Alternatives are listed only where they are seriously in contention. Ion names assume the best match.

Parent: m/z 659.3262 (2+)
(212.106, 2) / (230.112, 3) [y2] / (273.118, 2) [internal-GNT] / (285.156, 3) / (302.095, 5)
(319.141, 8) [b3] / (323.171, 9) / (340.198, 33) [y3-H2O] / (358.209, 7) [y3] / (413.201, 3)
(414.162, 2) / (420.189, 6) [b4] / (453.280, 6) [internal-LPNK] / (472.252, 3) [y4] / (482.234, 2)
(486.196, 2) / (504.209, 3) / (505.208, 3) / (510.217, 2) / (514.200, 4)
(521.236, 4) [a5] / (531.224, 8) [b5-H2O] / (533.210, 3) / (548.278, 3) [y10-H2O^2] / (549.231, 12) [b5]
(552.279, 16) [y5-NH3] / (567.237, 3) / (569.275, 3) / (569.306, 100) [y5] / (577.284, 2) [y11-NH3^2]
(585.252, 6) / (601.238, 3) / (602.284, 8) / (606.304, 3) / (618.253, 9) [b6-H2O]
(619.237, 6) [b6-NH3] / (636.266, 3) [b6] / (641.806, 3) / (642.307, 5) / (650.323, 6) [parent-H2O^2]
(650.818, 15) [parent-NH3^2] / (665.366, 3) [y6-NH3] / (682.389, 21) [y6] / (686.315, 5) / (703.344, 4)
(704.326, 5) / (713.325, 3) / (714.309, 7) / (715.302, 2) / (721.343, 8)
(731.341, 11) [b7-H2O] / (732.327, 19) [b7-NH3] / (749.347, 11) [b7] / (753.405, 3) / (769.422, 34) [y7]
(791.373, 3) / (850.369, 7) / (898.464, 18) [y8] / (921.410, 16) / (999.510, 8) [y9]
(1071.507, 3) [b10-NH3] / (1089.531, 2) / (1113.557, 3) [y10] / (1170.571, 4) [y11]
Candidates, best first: {"FGNTESLPNKPN": "99%"}
Modified residues: none
Molecular formula: C57H88N16O20
Theoretical neutral mass: 1316.6361 Da
Precursor mass error: +1.3 ppm
Explained intensity: 73%
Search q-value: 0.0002
Peptide ends: one end was not made by the enzyme
Residues the ladder does not order: P11-N12

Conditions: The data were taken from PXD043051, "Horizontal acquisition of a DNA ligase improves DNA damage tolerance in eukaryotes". Species: Adineta vaga. Sample details: material: whole animal soluble protein extract. Protease for the digest: trypsin. Instrument = timsTOF Pro.